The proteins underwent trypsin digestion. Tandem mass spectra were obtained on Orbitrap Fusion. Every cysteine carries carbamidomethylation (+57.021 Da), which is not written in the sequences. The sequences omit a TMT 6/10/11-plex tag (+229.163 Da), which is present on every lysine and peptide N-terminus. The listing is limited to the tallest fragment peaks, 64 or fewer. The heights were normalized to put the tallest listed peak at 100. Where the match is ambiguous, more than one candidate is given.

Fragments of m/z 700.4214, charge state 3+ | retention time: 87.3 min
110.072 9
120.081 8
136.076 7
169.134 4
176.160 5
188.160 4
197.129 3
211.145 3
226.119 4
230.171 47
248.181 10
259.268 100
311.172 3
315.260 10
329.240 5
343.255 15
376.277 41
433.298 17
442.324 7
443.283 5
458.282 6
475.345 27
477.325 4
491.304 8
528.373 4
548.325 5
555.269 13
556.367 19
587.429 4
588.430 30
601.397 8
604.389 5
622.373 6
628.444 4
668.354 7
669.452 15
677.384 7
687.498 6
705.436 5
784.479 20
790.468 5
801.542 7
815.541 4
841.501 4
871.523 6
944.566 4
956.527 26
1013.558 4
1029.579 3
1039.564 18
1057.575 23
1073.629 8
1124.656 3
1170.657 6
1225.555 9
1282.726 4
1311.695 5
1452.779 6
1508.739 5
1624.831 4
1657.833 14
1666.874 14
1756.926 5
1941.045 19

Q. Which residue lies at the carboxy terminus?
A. Lysine, K.

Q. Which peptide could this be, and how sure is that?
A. VNLIN[Deamidated]GDTLQNVIVK
Reliability: near certain

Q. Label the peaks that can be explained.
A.
  230.171 whole tag
  329.240 b1
  376.277 y1
  443.283 b2
  475.345 y2
  528.373 a3
  556.367 b3
  588.430 y3
  669.452 b4
  687.498 y4
  784.479 b5
  801.542 y5
  841.501 b6
  956.527 b7
  1029.579 a8
  1039.564 b8-H2O
  1057.575 b8
  1170.657 b9